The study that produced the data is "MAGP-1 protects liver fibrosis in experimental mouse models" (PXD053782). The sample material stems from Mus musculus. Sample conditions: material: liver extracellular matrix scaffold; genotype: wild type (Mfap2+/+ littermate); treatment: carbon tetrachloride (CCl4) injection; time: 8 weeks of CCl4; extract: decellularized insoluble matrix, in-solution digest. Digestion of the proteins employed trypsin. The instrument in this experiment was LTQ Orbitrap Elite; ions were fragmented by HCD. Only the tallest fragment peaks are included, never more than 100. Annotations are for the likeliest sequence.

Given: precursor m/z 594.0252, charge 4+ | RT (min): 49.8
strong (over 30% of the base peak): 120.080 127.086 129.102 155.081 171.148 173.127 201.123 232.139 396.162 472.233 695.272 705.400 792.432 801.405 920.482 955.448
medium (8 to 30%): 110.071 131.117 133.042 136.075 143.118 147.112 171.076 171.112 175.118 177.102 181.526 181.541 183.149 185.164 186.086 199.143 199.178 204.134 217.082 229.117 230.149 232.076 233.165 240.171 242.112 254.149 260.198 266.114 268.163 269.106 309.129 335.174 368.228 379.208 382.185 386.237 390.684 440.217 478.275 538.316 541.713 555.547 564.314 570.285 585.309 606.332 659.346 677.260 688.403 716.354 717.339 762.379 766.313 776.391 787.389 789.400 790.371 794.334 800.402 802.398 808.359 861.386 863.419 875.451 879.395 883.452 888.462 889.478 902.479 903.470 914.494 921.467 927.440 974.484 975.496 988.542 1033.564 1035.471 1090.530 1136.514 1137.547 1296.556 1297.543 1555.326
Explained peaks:
110.071,imm(H)
120.080,imm(F)
129.102,y1-18
133.042,imm(C(cam))
147.112,y1
171.148,a2
199.143,b2
204.134,y2
309.129,int. GGGH
335.174,y3
472.233,y4
585.309,y5
716.354,y6
863.419,y7
1035.471,y9
1136.514,y10
1296.556,y11
Likeliest peptide: VVGGGHSPSDIAC(+57.02)TDGFMIHMGK
Reliability: very high, 99%
Other possibilities: nothing close
Modifications: carbamidomethylation on C13
Molecular formula: C100H157N29O32S3
Explained intensity: 24%
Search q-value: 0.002
Protein: L-gulonolactone oxidase (Gulo, P58710)
Protein positions: 49-71
Neutral mass: 2372.072 Da
Order not shown by the fragments: G3-A12, D15-G16
Likely interfering peptide: GPLQSVQVFGR [z=2] - b2 155.081, y1 175.118, y2 232.139, b3 268.163, y3 379.208, y4 478.275, y5 606.332, y6 705.400, y7 792.432